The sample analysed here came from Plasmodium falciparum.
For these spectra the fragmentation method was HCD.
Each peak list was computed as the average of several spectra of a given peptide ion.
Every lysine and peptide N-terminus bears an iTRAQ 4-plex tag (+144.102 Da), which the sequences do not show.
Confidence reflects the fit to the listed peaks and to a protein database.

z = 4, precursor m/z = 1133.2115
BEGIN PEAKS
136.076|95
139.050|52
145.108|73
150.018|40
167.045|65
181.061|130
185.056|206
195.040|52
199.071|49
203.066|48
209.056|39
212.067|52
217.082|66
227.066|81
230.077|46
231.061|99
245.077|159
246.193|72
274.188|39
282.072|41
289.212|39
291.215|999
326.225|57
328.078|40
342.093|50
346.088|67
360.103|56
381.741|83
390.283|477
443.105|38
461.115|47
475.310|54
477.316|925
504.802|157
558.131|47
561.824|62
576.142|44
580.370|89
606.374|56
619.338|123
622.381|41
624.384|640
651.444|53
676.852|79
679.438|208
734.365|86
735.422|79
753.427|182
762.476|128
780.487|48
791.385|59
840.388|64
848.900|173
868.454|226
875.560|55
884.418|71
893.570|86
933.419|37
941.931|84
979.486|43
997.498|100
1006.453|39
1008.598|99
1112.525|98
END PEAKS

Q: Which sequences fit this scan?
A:
1. KYVTIDNDDDNDADEDEDEDDDDDDDLDEDEFSVK 99%

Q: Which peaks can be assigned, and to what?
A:
136.076 immonium Y
145.108 intact tag
203.066 int. DD-CO
217.082 int. DE-CO
227.066 int. DE-H2O
230.077 int. DN
231.061 int. DD
245.077 int. DE
274.188 y1-NH3
291.215 y1
342.093 int. DED-H2O
346.088 int. DDD
360.103 int. DED
381.741 b4-H2O^2
390.283 y2
461.115 int. DDDD
477.316 y3
504.802 b6^2
561.824 b7^2
580.370 b2
606.374 y4-H2O
619.338 b8^2
624.384 y4
651.444 a3
676.852 b9^2
679.438 b3
734.365 b10^2
735.422 y5-H2O
753.427 y5
762.476 b4-H2O
780.487 b4
791.385 b11^2
840.388 b12-NH3^2
848.900 b12^2
868.454 y6
875.560 b5-H2O
884.418 b13^2
893.570 b5
933.419 b14-NH3^2
941.931 b14^2
979.486 y7-H2O
997.498 y7
1006.453 b15^2
1008.598 b6
1112.525 y8